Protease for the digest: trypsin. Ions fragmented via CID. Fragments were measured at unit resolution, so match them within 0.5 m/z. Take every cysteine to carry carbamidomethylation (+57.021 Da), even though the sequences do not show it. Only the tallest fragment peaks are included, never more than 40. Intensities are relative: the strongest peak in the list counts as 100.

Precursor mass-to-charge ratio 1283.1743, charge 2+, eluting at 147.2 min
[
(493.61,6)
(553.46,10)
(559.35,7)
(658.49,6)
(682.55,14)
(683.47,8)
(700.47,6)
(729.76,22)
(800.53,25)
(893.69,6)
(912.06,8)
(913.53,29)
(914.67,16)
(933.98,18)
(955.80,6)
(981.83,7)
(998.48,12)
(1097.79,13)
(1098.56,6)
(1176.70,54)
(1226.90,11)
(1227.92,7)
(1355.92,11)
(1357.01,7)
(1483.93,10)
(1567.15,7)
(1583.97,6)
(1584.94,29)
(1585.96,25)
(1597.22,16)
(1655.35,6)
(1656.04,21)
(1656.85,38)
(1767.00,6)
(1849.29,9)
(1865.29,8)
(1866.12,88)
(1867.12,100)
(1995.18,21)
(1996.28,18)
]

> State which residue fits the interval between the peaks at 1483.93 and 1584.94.
Delta = 101.01; match: threonine (T) (residue mass 101.05).

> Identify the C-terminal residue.
Lysine, written K.

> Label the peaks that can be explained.
  559.35 y5
  658.49 y6 +V
  800.53 y8 +AA
  913.53 y9 +L
  1097.79 y11 +AI
  1226.90 y12 +E
  1355.92 y13 +E
  1483.93 y14 +Q
  1584.94 y15 +T
  1656.04 y16 +A
  1866.12 y18 +PI
  933.98 y18^2+
  1995.18 y19 +E
  998.48 y19^2+
  700.47 b6
  981.83 b9 +PIA
  1567.15 y15-H2O
  553.46 b5-H2O
  682.55 b6-H2O
  893.69 b8-NH3
  914.67 y9 isotope
  1227.92 y12 isotope
  1357.01 y13 isotope
  1585.96 y15 isotope
  1867.12 y18 isotope
  1996.28 y19 isotope

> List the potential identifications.
* TLLGWEPIATQEEAILAAVDSMAK[Label:13C(6)15N(2)] | firm